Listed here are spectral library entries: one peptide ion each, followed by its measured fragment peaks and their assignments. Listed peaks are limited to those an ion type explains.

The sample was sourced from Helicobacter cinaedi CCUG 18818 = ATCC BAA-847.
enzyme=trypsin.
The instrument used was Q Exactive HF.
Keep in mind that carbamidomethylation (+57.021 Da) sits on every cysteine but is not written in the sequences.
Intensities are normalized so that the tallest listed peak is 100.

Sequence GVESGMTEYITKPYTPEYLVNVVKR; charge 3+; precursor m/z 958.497
BEGIN PEAKS
102.055|7.20 (Imm-E)
129.102|100.00 (a2)
136.076|6.63 (Imm-Y)
157.097|37.65 (b2)
175.119|16.93 (y1)
226.155|6.51 (internal KP)
227.102|9.39 (internal PE)
230.149|30.27 (internal TK)
231.098|6.31 (internal TE)
233.129|7.39 (internal PY-CO)
261.123|11.38 (internal PY)
274.102|7.26 (internal ESG)
286.139|10.90 (b3)
293.113|6.12 (internal EY)
362.173|12.12 (internal PYT)
394.161|17.47 (internal TEY)
402.282|6.51 (y3)
490.270|6.57 (internal TKPY)
608.856|29.10 (y10²⁺)
615.395|18.51 (y5)
659.382|7.80 (y11²⁺)
714.463|23.93 (y6)
789.443|21.64 (y13²⁺)
827.548|20.12 (y7)
853.489|15.98 (y14²⁺)
904.006|14.20 (y15²⁺)
960.555|7.68 (y16²⁺)
990.613|23.66 (y8)
1042.080|12.67 (y17²⁺)
1042.590|18.44 (y17²⁺ iso1)
1106.597|7.62 (y18²⁺)
1119.662|9.17 (y9)
1157.129|13.65 (y19²⁺)
1216.704|76.90 (y10)
1251.165|9.86 (y21²⁺)
1294.679|12.48 (y22²⁺)
1317.750|13.94 (y11)
1359.195|9.09 (y23²⁺)
1480.811|7.19 (y12)
1577.870|99.56 (y13)
1807.031|7.68 (y15)
END PEAKS
Estimated probability: 99%

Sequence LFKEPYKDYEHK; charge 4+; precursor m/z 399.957
BEGIN PEAKS
110.072|35.43 (Imm-H)
120.081|55.67 (Imm-F)
129.102|100.00 (y1-H2O)
130.086|13.47 (y1-NH3)
136.076|16.74 (Imm-Y)
147.113|13.47 (y1)
233.165|10.04 (a2)
266.162|10.86 (y2-H2O)
284.171|12.62 (y2)
288.641|3.70 (y4²⁺)
395.203|3.84 (y3-H2O)
446.222|3.17 (y10³⁺)
495.243|4.28 (y11³⁺)
531.257|6.68 (y8-H2O²⁺)
531.745|4.71 (y8-NH3²⁺)
536.236|4.14 (internal KDYE)
540.258|13.27 (y8²⁺)
545.194|3.83 (internal DYEH)
576.273|8.11 (y4)
595.778|13.03 (y9-H2O²⁺)
668.831|3.43 (y10²⁺)
673.291|7.11 (y5-H2O)
691.305|16.09 (y5)
796.345|3.64 (internal PYKDYE)
801.384|3.49 (y6-H2O)
819.392|7.98 (y6)
982.450|6.37 (y7)
1079.510|5.87 (y8)
END PEAKS
Estimated probability: 99%